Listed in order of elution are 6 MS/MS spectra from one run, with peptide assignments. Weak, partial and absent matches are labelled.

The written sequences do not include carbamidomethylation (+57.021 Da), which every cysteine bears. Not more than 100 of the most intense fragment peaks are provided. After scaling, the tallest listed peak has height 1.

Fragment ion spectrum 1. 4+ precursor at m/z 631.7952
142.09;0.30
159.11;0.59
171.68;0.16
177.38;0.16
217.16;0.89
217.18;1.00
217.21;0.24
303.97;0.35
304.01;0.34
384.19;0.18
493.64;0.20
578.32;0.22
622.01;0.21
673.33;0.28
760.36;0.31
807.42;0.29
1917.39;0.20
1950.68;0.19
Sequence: no peptide assigned

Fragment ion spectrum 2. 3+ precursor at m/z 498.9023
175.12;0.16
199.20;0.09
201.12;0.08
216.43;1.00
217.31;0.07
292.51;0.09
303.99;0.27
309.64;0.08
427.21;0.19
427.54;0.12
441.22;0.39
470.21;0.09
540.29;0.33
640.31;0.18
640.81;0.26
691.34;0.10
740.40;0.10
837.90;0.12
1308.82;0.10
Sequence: SQHGESESIVHER
Probability: 90%
Competing matches: none in contention
Peak assignments: y3 at 441.22; y4 at 540.29; y11++ M+1 at 640.81; y11+++ at 427.21; y11++ at 640.31; y1 at 175.12; y6 at 740.40

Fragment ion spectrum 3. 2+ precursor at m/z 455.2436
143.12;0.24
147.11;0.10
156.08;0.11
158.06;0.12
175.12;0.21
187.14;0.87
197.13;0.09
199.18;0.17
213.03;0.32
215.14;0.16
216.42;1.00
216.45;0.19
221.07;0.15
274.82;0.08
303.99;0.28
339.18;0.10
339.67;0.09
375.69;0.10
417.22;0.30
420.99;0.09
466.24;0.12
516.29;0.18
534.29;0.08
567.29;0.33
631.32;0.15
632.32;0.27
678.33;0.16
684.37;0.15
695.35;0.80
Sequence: TIQTGSFR
Probability: 85%
Competing matches: none in contention
Peak assignments: a2 at 187.14; y6 at 695.35; y5 at 567.29; y1 at 175.12; b2 at 215.14; y4 at 466.24; y6-H2O++ at 339.18; y6-NH3++ at 339.67; b2-H2O at 197.13

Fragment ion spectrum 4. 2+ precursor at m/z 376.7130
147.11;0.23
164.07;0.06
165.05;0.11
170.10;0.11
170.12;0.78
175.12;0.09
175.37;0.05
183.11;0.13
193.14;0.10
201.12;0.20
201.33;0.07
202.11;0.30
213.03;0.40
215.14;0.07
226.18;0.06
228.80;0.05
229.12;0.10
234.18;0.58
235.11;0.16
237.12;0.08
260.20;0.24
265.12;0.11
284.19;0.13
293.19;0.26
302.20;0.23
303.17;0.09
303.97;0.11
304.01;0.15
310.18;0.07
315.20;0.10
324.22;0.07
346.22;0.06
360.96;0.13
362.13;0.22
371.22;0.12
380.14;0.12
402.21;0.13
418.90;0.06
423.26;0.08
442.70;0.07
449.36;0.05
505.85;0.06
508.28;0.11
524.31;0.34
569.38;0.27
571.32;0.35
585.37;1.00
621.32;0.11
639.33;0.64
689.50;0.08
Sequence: ITGTTFI
Probability: 45%
Competing matches: none in contention
Peak assignments: y6 at 639.33; b6 at 621.32; b2 at 215.14

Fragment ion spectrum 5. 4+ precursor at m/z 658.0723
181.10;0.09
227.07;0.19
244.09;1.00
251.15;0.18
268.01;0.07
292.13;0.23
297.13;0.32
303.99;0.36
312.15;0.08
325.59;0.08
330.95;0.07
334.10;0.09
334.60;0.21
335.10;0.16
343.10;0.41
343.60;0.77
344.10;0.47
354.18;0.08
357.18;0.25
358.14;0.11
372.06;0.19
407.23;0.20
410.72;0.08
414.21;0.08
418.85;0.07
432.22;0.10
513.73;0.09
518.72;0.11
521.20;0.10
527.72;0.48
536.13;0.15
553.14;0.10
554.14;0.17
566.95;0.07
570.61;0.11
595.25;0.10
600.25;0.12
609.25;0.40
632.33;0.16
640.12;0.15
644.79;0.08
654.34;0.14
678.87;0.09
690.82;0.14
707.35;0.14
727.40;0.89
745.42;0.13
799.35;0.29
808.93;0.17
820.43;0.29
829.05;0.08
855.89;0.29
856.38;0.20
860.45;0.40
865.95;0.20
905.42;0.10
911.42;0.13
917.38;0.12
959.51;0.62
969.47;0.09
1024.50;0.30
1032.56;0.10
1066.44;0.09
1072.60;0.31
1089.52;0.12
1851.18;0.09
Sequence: SSVEHLTTGM(+15.99)NHATDLVLYHPYK
Probability: 60%
Competing matches: none in contention
Peak assignments: b16++ at 855.89; b15++ at 799.35; y6 at 820.43; y3 at 407.23; y5 at 707.35; b17++ at 905.42; y5++ at 354.18; y6++ at 410.72
Looks chimeric with: DQIVDLTVGNNK/2 at m/z 658.35, with b2 at 244.09; b3 at 357.18; y4 at 432.22; y6 at 632.33; y7 at 745.42; y9 at 959.51

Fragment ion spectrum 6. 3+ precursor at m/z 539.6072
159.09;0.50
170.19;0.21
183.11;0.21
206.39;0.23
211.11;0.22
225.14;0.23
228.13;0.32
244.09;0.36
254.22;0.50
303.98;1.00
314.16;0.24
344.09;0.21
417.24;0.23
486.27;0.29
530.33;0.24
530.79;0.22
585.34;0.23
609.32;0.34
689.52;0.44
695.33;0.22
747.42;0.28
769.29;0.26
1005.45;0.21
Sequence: LNDGFWHTVDLTAK
Probability: 60%
Competing matches: none in contention
Peak assignments: W immonium at 159.09; y10++ at 609.32; b2 at 228.13; y7 at 747.42; b2-NH3 at 211.11; y12++ at 695.33

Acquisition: The sample originates from Danio rerio. Outer segments isolated from dissected retinae, sucrose gradient enrichment, iST kit digestion (trypsin), iRT spike-in; nanoLC C18 (M-Class) on Q Exactive HF-X, DDA top20 HCD, label-free quantification. The sample: material: photoreceptor outer segments (retina); genotype: bbs1 knockout; time: adult, 5 months; extract: sucrose gradient enriched outer segments. Protease for the digest: trypsin. Fragmentation | HCD.